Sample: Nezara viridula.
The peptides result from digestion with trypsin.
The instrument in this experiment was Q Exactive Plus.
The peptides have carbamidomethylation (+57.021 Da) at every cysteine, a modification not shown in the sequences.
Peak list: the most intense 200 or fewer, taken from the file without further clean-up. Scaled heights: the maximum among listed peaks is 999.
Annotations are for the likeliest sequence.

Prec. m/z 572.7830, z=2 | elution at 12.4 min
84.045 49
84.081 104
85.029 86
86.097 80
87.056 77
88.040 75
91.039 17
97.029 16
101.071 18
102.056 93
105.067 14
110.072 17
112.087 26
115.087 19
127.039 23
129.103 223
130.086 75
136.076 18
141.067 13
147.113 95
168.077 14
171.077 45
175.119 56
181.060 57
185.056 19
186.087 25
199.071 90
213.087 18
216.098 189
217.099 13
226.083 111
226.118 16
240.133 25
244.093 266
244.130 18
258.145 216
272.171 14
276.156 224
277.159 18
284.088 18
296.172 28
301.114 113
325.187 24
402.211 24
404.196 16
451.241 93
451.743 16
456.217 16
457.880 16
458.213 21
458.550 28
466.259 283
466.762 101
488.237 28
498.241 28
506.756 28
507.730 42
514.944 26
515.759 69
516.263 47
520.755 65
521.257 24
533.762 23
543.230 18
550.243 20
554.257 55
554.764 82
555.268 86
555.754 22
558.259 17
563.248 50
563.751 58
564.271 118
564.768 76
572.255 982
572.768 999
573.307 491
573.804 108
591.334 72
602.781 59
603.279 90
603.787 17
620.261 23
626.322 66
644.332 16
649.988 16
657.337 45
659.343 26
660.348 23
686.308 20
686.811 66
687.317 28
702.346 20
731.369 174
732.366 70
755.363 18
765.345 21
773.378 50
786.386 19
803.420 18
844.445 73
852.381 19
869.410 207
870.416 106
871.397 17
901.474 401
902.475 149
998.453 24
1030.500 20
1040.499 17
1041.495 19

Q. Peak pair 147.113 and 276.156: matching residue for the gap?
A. Observed difference: 129.043. Matching residue: glutamate (E). Residue mass: 129.043.

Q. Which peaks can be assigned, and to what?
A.
immonium E-H2O	84.045
immonium K-NH3	84.081
immonium L/I	86.097
a1	87.056
immonium D	88.040
immonium E	102.056
immonium R-NH3	112.087
y1-H2O	129.103
y1-NH3	130.086
y1	147.113
PD internal	213.087
a2	216.098
a2 isotope	217.099
b2-H2O	226.083
b2	244.093
y2-H2O	258.145
y2	276.156
y2 isotope	277.159
b3-NH3	284.088
b3	301.114
y8 2+	451.241
y8 2+ isotope	451.743
SRPD internal	456.217
y4	488.237
y9-H2O 2+	506.756
y9 2+	515.759
y9 2+ isotope	516.263
prec-NH3 2+	564.271
prec-NH3 2+ isotope	564.768
y5-H2O	626.322
y5	644.332
b6	657.337
y6	731.369
y6 isotope	732.366
y7	844.445
b8-NH3	852.381
b8	869.410
b8 isotope	870.416
y8	901.474
y8 isotope	902.475
b9	998.453

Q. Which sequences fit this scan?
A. NEGLSRPDEK
Estimated confidence: 99%

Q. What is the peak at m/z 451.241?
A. For m/z 451.241, the assignment is y8 2+: the last 8 residues (GLSRPDEK), charge 2+.

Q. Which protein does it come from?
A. Basement membrane-specific heparan sulfate proteoglycan core protein (NEZAVI_LOCUS5247, A0A9P0EID5), residues 1926 to 1935.

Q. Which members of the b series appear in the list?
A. b2, b3, b6, b8 and b9.